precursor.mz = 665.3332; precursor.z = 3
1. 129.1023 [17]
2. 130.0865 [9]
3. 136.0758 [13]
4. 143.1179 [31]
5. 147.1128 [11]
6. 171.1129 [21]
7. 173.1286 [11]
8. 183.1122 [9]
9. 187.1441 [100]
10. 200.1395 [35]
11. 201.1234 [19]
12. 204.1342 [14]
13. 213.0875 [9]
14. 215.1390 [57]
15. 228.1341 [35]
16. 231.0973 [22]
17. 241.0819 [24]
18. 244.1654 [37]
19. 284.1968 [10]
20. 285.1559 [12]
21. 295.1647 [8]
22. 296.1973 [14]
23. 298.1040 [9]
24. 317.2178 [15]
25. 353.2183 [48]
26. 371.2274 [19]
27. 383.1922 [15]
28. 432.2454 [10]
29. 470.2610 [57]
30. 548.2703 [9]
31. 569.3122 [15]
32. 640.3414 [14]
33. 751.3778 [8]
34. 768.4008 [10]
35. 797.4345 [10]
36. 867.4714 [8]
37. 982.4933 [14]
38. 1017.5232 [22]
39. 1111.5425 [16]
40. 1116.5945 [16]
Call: EEGLNLNLEDVQAHDLGK (high, 99%)
Modifications: none | Monoisotopic mass: 1992.9752 Da | Precursor error: +1.3 ppm | Explained intensity: 32% | Bonds covered: 10 of 17 | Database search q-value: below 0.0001 | Organism: Mus musculus | Measured neutral mass: 1992.978 Da | Cleavage: one end was not made by the enzyme
Fragment annotation: 129.1023 (y1-H2O), 130.0865 (y1-NH3), 147.1128 (y1), 204.1342 (y2), 231.0973 (a2), 241.0819 (b2-H2O), 285.1559 (y5++), 298.1040 (b3-H2O), 317.2178 (y3), 432.2454 (y4), 470.2610 (internal LNLE), 640.3414 (y6), 751.3778 (y7-NH3), 768.4008 (y7), 867.4714 (y8), 982.4933 (y9), 1111.5425 (y10)

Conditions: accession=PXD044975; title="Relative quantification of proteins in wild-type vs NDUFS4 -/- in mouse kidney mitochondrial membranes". Biological source: Mus musculus. The sample: material: kidney mitochondrial membranes; genotype: wild type; health: healthy; time: age 4-5 weeks. Enzyme used for proteolysis: trypsin. The mass spectrometer used was Q Exactive HF, with HCD as the fragmentation method.